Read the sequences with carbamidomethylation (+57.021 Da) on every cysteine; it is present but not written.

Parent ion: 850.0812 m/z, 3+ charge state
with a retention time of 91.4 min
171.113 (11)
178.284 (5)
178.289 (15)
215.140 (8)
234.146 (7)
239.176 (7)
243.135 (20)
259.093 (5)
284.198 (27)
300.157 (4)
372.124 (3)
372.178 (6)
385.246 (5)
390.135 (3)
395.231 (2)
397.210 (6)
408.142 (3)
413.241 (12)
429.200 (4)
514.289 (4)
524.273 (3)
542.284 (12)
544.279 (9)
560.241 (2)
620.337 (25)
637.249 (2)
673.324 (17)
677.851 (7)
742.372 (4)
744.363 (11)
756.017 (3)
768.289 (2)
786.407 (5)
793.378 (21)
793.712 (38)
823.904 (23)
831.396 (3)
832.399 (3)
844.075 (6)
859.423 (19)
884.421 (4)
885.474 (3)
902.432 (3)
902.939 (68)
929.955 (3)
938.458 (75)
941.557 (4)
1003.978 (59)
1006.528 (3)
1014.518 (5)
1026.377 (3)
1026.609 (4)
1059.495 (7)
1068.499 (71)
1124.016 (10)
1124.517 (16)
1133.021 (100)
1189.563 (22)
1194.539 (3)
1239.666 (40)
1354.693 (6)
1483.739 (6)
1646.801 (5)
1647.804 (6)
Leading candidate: GLIEEMASAYEDPKEVIEFYSK
Confidence: 99%
Competing matches: n/a
Modified residues: none
Formula: C115H174N24O39S
Precursor error: +5.0 ppm
Intensity explained: 93%
Bonds covered: 18 of 21
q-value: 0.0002
Observed mass: 2547.222 Da
Fragment matches: y2 (234.146), y3 (397.210), y4 (544.279), y6 (786.407), y7 (885.474), y8 (1014.518), y10 (1239.666), y10++ (620.337), y11 (1354.693), y11++ (677.851), y12 (1483.739), y12++ (742.372), y13 (1646.801), y13++ (823.904), y14++ (859.423), y15++ (902.939), y17++ (1003.978), y18++ (1068.499), y19++ (1133.021), y20++ (1189.563), y20+++ (793.378), b2 (171.113), b3 (284.198), b4 (413.241), b5 (542.284), b6 (673.324), b7 (744.363), b8 (831.396), b9 (902.432), b11 (1194.539), b17++ (938.458), y18-H2O++ (1059.495), y19-H2O++ (1124.016), y19-NH3++ (1124.517), b4-H2O (395.231), b5-H2O (524.273), b9-H2O (884.421), b17-NH3++ (929.955), a4 (385.246), a5 (514.289), p-H2O+++ (844.075), internal-IE-CO (215.140), internal-IE (243.135), internal-EE (259.093), internal-EEM-H2O (372.124), internal-IEE (372.178), internal-EEM (390.135), internal-YED (408.142), y20+++ isotope (793.712), y13 isotope (1647.804)

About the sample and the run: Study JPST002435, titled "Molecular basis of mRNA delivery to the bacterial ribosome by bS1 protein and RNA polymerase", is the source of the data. Biological source: Escherichia coli. Experimental condition: fraction: peptide SEC fraction 8. The protease used was trypsin. Spectra from Orbitrap Fusion Lumos, fragmentation method HCD.